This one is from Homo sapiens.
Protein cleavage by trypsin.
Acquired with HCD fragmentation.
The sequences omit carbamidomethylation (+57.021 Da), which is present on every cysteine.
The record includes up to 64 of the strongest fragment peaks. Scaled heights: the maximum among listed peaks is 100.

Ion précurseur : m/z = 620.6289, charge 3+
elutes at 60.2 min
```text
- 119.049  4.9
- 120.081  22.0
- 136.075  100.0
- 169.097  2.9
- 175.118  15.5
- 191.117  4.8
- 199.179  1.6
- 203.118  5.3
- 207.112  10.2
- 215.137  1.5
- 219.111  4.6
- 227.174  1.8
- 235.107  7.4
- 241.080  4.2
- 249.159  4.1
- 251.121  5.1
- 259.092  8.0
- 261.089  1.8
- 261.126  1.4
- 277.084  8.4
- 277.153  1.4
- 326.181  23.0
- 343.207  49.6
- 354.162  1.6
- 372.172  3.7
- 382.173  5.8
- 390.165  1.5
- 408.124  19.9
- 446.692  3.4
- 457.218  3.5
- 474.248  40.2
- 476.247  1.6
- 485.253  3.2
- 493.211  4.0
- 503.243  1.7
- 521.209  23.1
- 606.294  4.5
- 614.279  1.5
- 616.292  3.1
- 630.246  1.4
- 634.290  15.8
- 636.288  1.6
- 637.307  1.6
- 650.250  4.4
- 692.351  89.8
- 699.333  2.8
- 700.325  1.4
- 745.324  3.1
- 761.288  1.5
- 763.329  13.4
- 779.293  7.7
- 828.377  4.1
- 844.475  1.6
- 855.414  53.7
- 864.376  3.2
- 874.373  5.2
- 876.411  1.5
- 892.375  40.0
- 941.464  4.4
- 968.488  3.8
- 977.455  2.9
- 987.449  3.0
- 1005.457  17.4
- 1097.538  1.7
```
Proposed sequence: M(ox)EMLIEELYAFMPAR, probability 90%; or MEM(ox)LIEELYAFMPAR, probability 10%
Modified residues: oxidation on M1
Calculated monoisotopic mass: 1858.8668 Da
Error: -1.0 ppm
Share of listed intensity explained: 91%
Cleavages seen: 11 of 14
Protein match: Protein chibby homolog 2 (CBY2, Q8NA61)
Residues: 424-438
Organism: Homo sapiens
Precursor neutral mass: 1858.865 Da
Residues whose order the peaks leave open: M1-E2, A10-F11, P13-A14
Ion assignments for the first candidate: 136.075: imm Y, 692.351: y6, 855.414: y7, 343.207: y3, 474.248: y4, 892.375: b7, 521.209: b4, 326.181: y3-NH3, 120.081: imm F, 408.124: b3, 1005.457: b8, 634.290: b5, 175.118: y1, 763.329: b6, 207.112: internal-YA-CO, 277.084: b2, 259.092: internal-EE, 235.107: internal-YA, 382.173: internal-YAF, 874.373: b7-H2O, 191.117: internal-AF-CO, 219.111: internal-AF, 606.294: a5, 941.464: b8-CH4SO, 241.080: internal-EE-H2O, 249.159: internal-LY-CO, 828.377: b7-CH4SO, 493.211: a4, 372.172: internal-IEE, 457.218: y4-NH3, 864.376: a7, 745.324: b6-H2O, 987.449: b8-H2O, 169.097: internal-PA, 699.333: b6-CH4SO, 227.174: internal-LI, 261.089: internal-EM, 1097.538: y9, 354.162: internal-IEE-H2O, 199.179: internal-LI-CO, 277.153: internal-LY